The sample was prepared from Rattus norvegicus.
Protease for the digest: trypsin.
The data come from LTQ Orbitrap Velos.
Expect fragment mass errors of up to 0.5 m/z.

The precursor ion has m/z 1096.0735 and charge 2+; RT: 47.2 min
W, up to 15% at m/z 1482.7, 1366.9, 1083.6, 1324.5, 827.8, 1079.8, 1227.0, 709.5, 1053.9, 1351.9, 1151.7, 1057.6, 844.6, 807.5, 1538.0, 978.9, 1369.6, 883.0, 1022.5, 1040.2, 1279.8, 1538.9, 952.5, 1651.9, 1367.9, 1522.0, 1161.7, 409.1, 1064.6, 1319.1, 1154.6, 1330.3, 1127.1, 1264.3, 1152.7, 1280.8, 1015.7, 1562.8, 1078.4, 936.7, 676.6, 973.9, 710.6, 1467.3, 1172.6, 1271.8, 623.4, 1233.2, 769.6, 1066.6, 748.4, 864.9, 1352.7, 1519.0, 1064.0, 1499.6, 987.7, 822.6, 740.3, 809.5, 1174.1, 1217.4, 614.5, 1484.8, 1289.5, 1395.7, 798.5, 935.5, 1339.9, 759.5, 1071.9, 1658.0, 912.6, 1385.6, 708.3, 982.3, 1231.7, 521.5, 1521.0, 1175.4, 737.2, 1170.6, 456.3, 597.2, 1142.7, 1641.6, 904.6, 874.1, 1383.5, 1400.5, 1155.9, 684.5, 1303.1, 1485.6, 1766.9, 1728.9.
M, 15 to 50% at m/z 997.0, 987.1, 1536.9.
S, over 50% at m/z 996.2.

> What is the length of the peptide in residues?
Number of residues: 20.

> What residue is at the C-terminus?
K, that is, lysine.

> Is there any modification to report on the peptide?
None.

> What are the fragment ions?
709.5,y6
822.6,y7 +L
1151.7,y10 +ETV
1279.8,y11 +K
1366.9,y12 +S
1536.9,y14 +GL
1651.9,y15 +D
996.2,y18^2 +PEI
912.6,b9
1482.7,b14
904.6,y8-NH3
987.1,y18-H2O^2
807.5,b8-H2O
1351.9,b13-H2O
710.6,y6 isotope
1280.8,y11 isotope
1367.9,y12 isotope
1538.0,y14 isotope

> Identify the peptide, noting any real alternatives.
SLPEIDGLSKETVLSSWMAK
Conf.: very strong
Lower-ranked matches: nothing close

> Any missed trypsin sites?
Missed cleavage count: 1; located after K10.

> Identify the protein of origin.
Calcium-dependent secretion activator 1 (Cadps, Q62717), residues 219 to 238.

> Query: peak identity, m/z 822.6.
The signal at m/z 822.6 is annotated y7: the last 7 residues (LSSWMAK), charge 1+.